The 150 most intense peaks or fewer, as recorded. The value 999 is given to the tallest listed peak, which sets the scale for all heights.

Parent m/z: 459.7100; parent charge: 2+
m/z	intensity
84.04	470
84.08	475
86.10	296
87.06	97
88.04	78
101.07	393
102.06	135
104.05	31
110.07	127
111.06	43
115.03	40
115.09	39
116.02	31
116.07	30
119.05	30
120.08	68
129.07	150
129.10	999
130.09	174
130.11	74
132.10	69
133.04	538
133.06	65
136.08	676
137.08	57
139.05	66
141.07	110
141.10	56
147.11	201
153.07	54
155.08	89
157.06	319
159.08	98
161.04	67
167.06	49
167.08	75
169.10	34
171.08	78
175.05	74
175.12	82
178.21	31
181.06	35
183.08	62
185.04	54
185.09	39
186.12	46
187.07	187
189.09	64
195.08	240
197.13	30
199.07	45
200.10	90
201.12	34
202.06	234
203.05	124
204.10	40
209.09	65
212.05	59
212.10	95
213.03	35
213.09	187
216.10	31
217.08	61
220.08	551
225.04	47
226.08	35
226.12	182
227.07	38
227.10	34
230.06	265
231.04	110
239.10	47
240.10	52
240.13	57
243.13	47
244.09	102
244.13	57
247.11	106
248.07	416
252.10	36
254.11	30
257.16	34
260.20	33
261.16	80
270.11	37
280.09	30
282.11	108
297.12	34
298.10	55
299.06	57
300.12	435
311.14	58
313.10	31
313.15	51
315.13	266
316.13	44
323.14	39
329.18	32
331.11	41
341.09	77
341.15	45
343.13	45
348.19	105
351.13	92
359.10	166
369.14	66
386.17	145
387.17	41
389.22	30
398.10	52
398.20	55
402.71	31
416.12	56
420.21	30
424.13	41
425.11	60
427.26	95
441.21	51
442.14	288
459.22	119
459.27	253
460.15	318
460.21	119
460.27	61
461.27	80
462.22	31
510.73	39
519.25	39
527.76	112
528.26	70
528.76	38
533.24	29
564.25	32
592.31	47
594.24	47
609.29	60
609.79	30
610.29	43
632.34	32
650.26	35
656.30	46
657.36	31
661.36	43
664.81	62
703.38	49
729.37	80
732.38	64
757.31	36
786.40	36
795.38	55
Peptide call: none found
Observed mass: 917.405 Da

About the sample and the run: Origin (species): Borreliella burgdorferi.